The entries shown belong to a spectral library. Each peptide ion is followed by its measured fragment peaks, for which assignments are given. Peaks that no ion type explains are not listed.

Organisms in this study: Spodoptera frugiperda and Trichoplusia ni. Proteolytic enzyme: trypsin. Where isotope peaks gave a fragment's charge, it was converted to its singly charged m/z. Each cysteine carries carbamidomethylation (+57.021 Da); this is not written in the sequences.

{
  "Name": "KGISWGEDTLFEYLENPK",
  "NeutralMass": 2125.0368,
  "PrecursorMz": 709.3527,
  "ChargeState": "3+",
  "peaks": [[120.081, 999, "F immonium"], [129.102, 165, "y1-H2O"], [130.086, 61, "y1-NH3"], [136.076, 341, "Y immonium"], [147.113, 134, "y1"], [159.092, 67, "W immonium"], [187.072, 36, "int(GE)"], [187.144, 220, "int(TL-CO)"], [197.128, 250, "int(TL-H2O)"], [199.071, 40, "int(DT-H2O)"], [201.123, 38, "int(IS)"], [215.139, 176, "int(TL)"], [217.082, 27, "int(DT)"], [226.155, 89, "y2-H2O"], [243.133, 100, "int(LE)"], [244.093, 32, "int(EN)"], [244.129, 64, "y4 2+"], [244.165, 411, "y2"], [249.124, 152, "int(FE-CO)"], [249.161, 84, "int(YL-CO)"], [277.119, 208, "int(FE)"], [277.154, 74, "int(YL)"], [299.207, 53, "b3"], [341.182, 141, "y3-NH3"], [357.179, 31, "int(LEN)"], [358.208, 260, "y3"], [368.231, 30, "b4-H2O"], [386.240, 28, "b4"], [388.189, 25, "int(EYL-H2O)"], [406.198, 48, "int(EYL)"], [440.181, 62, "int(FEY)"], [469.241, 78, "y4-H2O"], [487.249, 227, "y4"], [487.734, 55, "b9 2+"], [520.242, 27, "int(YLEN)"], [572.323, 59, "b5"], [600.335, 236, "y5"], [629.344, 31, "b6"], [758.383, 82, "b7"], [763.398, 429, "y6"], [855.402, 34, "b8-H2O"], [873.408, 101, "b8"], [874.423, 112, "y7-H2O"], [892.440, 259, "y7"], [956.445, 207, "b9-H2O"], [974.456, 326, "b9"], [1039.509, 240, "y8"], [1059.550, 54, "a10"], [1069.537, 79, "b10-H2O"], [1087.538, 314, "b10"], [1134.578, 241, "y9-H2O"]]
}
Estimated probability: 0.99

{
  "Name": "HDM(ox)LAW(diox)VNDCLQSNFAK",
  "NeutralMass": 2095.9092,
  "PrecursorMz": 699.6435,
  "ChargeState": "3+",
  "peaks": [[110.072, 598, "H immonium"], [120.081, 270, "F immonium"], [129.102, 484, "y1-H2O"], [130.087, 256, "y1-NH3"], [133.043, 236, "C(cam) immonium"], [147.113, 494, "y1"], [200.139, 86, "y2-H2O"], [201.123, 86, "y2-NH3"], [218.150, 367, "y2"], [253.093, 278, "b2"], [329.142, 176, "int(VND)"], [349.151, 197, "int(SNF)"], [365.219, 284, "y3"], [382.117, 87, "b3-H2O"], [390.107, 80, "int(NDC)"], [400.129, 240, "b3"], [401.664, 105, "b6 2+"], [402.173, 80, "b6 2+ isotope"], [432.189, 86, "int(W(diox)VN)"], [449.216, 76, "b4-CH4SO"], [477.209, 70, "int(QSNF)"], [479.262, 197, "y4"], [485.219, 251, "a4"], [513.213, 530, "b4"], [520.252, 206, "b5-CH4SO"], [556.251, 132, "a5"], [566.296, 664, "y5"], [584.249, 945, "b5"], [676.343, 100, "y6-H2O"], [677.327, 430, "y6-NH3"], [694.353, 465, "y6"], [738.317, 256, "b6-CH4SO"], [774.321, 203, "a6"], [802.318, 999, "b6"], [807.437, 359, "y7"], [837.390, 127, "b7-CH4SO"], [873.390, 109, "a7"], [901.387, 227, "b7"], [967.471, 288, "y8"], [1082.496, 184, "y9"], [1196.538, 134, "y10"]]
}
Estimated probability: 0.90

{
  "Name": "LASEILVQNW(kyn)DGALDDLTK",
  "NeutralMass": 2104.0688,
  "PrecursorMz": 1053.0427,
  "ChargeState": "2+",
  "peaks": [[129.102, 317, "y1-H2O"], [130.087, 122, "y1-NH3"], [147.113, 253, "y1"], [157.134, 157, "a2"], [159.077, 72, "int(AS)"], [185.129, 386, "b2"], [185.165, 78, "int(LV-CO)"], [189.087, 54, "int(SE-CO)"], [197.128, 63, "int(LT-H2O)"], [199.071, 123, "int(SE-H2O)"], [199.181, 135, "int(IL-CO)"], [201.124, 97, "int(LD-CO)"], [213.160, 80, "int(LV)"], [215.139, 87, "int(LT)"], [217.082, 465, "int(SE)"], [227.176, 308, "int(IL)"], [228.134, 100, "int(VQ)"], [229.118, 61, "int(LD)"], [230.150, 65, "y2-H2O"], [243.108, 57, "int(QN)"], [243.134, 172, "int(EI)"], [244.093, 88, "int(DGA)"], [248.161, 338, "y2"], [254.150, 198, "b3-H2O"], [270.109, 225, "int(ASE-H2O)"], [272.160, 246, "b3"], [288.119, 288, "int(ASE)"], [312.156, 280, "int(SEI-H2O)"], [326.243, 83, "int(ILV)"], [330.166, 694, "int(SEI)"], [338.207, 88, "int(EIL-H2O)"], [344.145, 124, "int(LDD)"], [356.221, 108, "int(EIL)"], [361.244, 224, "y3"], [373.209, 244, "a4"], [383.192, 662, "b4-H2O"], [401.203, 999, "b4"], [443.251, 278, "int(SEIL)"], [445.194, 56, "int(DDLT)"], [476.271, 501, "y4"], [486.294, 403, "a5"], [496.277, 479, "b5-H2O"], [514.287, 698, "b5"], [548.209, 66, "int(QNW(kyn)D)"], [591.297, 409, "y5"], [599.377, 107, "a6"], [609.361, 170, "b6-H2O"], [627.371, 186, "b6"], [704.382, 395, "y6"], [726.438, 55, "b7"], [814.430, 55, "y8-H2O"], [832.441, 902, "y8"], [947.467, 348, "y9"], [1120.517, 184, "y10-NH3"], [1137.541, 208, "y10"], [1234.562, 131, "y11-NH3"], [1251.586, 482, "y11"], [1361.641, 97, "y12-H2O"], [1362.620, 634, "y12-NH3"], [1379.645, 266, "y12"], [1478.714, 459, "y13"], [1591.794, 246, "y14"]]
}
Estimated probability: 0.90